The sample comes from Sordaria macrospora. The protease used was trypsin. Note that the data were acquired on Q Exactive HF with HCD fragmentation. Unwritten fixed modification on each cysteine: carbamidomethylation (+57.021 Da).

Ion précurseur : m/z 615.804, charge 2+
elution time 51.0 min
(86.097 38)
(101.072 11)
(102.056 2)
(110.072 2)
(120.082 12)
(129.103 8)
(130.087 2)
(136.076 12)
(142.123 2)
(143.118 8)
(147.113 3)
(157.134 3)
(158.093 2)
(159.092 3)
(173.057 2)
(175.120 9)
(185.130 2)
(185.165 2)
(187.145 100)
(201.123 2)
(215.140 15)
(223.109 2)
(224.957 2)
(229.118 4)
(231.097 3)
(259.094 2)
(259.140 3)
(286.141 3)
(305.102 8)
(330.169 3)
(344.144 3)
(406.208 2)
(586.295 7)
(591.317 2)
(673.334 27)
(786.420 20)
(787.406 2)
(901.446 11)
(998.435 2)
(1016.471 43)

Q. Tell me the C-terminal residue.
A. Arginine, symbol R.

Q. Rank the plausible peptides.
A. TLDDLSYFTR
Estimated confidence: near certain, 99%

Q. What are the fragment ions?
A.
ion	m/z
y1 +R	175.120
y4 +YFT	586.295
y5 +S	673.334
y6 +L	786.420
y7 +D	901.446
y8 +D	1016.471
b2 +TL	215.140
b3 +D	330.169
y1-NH3	158.093
y2-NH3	259.140
y3-NH3	406.208
a2	187.145
internal LS	201.123
internal LD	229.118
internal LDD	344.144
imm. L/I	86.097
imm. F	120.082
imm. Y	136.076

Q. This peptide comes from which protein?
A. amidase (SMACR_01628, A0A8S8ZWM5), residues 260 to 269.

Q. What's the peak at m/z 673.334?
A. Ion y5 is the peak at m/z 673.334: the last 5 residues (SYFTR), charge 1+.

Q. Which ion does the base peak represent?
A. m/z 187.145 is assigned as a2, that is, the first 2 residues (TL), charge 1+, minus CO.

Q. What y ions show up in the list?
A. y1, y4, y5, y6, y7 and y8.